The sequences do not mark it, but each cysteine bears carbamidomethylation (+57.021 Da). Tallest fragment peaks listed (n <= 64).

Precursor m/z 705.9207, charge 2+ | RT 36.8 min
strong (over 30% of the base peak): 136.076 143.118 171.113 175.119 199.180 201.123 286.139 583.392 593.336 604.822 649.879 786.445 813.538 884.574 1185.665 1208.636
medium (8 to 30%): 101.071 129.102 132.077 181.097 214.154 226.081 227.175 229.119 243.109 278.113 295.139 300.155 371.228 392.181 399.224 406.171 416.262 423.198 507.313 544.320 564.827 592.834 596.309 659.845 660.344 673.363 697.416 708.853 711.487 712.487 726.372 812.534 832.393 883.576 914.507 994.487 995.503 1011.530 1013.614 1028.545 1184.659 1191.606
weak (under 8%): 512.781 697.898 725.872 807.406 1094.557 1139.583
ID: ILGDEATKPLVVR
Chance of being right: 0.99
Close rivals: none in contention
Elemental formula: C63H111N17O19 | Backbone bonds with an ion: 7 of 12 | Protein's organism: Amycolatopsis mediterranei | Precursor neutral mass: 1409.827 Da
Assigned peaks: {"y_1": 175.119, "y_5": 583.392, "y_6": 711.487, "y_7": 812.534, "y_8": 883.576, "y_11": 1184.659, "y_11^2": 592.834, "b_2": 227.175, "b_4": 399.224, "a_2": 199.180, "a_4": 371.228}

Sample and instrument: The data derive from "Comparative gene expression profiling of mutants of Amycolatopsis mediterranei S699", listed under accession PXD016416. This sample is of Amycolatopsis mediterranei S699 origin. Recorded for this sample: material: cells. Proteins were cut into peptides with trypsin. Mass spectrometer: Q Exactive.